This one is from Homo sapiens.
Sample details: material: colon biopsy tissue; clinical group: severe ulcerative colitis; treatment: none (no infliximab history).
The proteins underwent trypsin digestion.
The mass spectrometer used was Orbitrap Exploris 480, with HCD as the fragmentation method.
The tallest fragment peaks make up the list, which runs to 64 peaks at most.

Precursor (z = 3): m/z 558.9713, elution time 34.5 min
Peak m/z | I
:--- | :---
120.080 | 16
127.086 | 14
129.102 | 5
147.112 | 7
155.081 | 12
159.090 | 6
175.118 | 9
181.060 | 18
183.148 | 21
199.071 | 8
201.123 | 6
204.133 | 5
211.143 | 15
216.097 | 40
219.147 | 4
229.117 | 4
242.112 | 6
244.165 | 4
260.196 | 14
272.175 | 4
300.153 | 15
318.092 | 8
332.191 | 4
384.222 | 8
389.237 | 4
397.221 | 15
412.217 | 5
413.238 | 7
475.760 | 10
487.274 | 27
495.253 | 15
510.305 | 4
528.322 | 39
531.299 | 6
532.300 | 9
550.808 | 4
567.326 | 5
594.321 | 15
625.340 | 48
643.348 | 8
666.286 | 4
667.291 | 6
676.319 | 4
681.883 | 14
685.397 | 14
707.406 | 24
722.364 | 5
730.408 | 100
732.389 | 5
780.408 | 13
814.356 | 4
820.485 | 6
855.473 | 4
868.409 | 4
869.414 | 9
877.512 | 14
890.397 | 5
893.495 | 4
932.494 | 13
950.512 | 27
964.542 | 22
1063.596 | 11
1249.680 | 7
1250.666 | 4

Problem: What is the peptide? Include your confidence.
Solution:
1) SQPIWIGLHDPQKR (confidence 99%)

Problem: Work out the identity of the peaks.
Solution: immonium W at 159.090; y1 at 175.118; int. PI-CO at 183.148; b2-NH3 at 199.071; int. PI at 211.143; b2 at 216.097; int. PIW at 397.221; y8++ at 475.760; y12+++ at 487.274; int. PIWI at 510.305; y4 at 528.322; y9++ at 532.300; int. PIWIG at 567.326; y10++ at 625.340; y5 at 643.348; y11++ at 681.883; y12++ at 730.408; y6 at 780.408; y7 at 893.495; y8-H2O at 932.494; y8 at 950.512; y9 at 1063.596; y10 at 1249.680
Looks chimeric with: GPSGLLVYQGK (2+), giving y1 at 147.112; b2 at 155.081; y2 at 204.133; b3 at 242.112; y3 at 332.191; b5 at 412.217; y4 at 495.253; y5 at 594.321; y6 at 707.406; y7 at 820.485; y8 at 877.512; y9 at 964.542